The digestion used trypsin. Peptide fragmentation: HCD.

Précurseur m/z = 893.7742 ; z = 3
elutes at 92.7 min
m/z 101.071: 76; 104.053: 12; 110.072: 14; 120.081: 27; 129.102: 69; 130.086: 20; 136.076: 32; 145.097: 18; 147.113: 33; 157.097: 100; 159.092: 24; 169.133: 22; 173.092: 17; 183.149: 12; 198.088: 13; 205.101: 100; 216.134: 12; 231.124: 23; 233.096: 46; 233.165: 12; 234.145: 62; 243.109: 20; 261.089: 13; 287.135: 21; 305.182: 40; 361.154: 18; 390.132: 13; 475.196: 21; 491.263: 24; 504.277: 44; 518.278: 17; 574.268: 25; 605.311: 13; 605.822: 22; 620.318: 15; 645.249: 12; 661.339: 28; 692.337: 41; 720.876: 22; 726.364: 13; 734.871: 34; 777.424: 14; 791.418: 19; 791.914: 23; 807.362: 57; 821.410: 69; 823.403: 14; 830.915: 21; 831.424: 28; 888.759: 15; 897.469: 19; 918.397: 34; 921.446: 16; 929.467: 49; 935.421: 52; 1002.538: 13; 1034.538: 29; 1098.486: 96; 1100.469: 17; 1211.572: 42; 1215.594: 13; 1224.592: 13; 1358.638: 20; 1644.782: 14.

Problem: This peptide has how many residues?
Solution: It contains 23 residues.

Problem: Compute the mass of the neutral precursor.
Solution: From (m/z − 1.00728) × 3 we get 2678.301 Da.

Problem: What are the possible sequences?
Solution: TMQNVKHPVTGQFLYQDSNWASK, near certain, 99%

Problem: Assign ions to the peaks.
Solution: immonium Q (101.071), immonium M (104.053), immonium H (110.072), immonium F (120.081), y1-H2O+ (129.102), y1-NH3+ (130.086), immonium Y (136.076), y1+ (147.113), immonium W (159.092), a2+ (205.101), y2-H2O+ (216.134), b2+ (233.096), y2+ (234.145), internal-QN (243.109), internal-TGQ (287.135), y3+ (305.182), b3+ (361.154), b4+ (475.196), y4+ (491.263), b9++ (518.278), b5+ (574.268), y5+ (605.311), b12++ (661.339), y6+ (692.337), b13-NH3++ (726.364), b13++ (734.871), b14++ (791.418), b14++ iso1 (791.914), y7+ (807.362), b7-H2O+ (821.410), y8-NH3+ (918.397), y8+ (935.421), y9+ (1098.486), y10+ (1211.572), y21-NH3++ (1215.594), y11+ (1358.638)

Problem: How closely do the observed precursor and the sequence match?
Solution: The m/z calculates to 893.7710, so the error is +3.6 ppm.

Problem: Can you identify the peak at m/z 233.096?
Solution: m/z 233.096: b2+, the first 2 residues (TM), charge 1+.